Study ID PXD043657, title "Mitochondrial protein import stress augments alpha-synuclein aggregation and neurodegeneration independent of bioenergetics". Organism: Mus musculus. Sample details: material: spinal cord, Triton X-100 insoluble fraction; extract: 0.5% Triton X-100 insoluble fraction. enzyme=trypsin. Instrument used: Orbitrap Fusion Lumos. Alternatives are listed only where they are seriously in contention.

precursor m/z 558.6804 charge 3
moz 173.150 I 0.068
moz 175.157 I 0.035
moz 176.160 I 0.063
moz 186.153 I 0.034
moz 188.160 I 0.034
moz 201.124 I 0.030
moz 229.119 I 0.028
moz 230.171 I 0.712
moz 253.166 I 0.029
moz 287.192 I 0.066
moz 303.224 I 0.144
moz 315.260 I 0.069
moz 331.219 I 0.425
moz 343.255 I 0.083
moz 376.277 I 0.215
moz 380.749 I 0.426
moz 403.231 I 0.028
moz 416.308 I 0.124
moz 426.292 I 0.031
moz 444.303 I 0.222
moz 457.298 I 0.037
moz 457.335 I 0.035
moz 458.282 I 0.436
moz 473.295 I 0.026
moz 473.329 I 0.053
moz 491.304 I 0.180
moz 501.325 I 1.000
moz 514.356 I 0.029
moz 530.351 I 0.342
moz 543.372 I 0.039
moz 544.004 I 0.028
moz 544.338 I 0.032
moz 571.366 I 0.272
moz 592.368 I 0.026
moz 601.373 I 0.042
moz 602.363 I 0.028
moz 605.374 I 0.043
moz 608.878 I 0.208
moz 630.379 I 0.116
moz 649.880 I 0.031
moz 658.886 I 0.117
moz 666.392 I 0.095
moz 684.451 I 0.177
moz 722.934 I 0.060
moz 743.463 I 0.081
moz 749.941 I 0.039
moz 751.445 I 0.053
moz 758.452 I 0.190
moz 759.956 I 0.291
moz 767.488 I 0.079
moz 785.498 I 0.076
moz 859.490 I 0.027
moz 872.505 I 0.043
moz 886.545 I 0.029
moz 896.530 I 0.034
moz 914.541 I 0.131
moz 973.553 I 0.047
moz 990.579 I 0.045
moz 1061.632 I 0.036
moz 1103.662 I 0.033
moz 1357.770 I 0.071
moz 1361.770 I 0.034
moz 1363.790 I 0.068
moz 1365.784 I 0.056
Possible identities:
  [TMT6plex]-IDILTELRDK[TMT6plex]: 99%
Modifications: a TMT 6/10/11-plex tag on the N-terminus and a TMT 6/10/11-plex tag on K10; Chemical formula: C69[13C]8H134N16[15N]2O22; Monoisotopic mass: 1673.0129 Da; Precursor mass error: +3.9 ppm; Explained intensity: 48%; Backbone bonds with an ion: 8 of 9; Protein: Kinesin-like protein KIF2A (Kif2a, P28740); Protein positions: 670-679; Species: Mus musculus; Observed mass: 1673.019 Da
Labelled peaks:
230.171 → whole tag
458.282 → b2
380.749 → y4^2
571.366 → b3
376.277 → y1
608.878 → y8^2
491.304 → y2
684.451 → b4
914.541 → b6
630.379 → y3-NH3
666.392 → y9^2
343.255 → b1
743.463 → y4-NH3
767.488 → b5-H2O
785.498 → b5
315.260 → a1
973.553 → y6-NH3
990.579 → y6
872.505 → y5-NH3
543.372 → a3
896.530 → b6-H2O
1103.662 → y7
649.880 → b9^2
886.545 → a6
473.295 → y2-H2O
592.368 → b8^2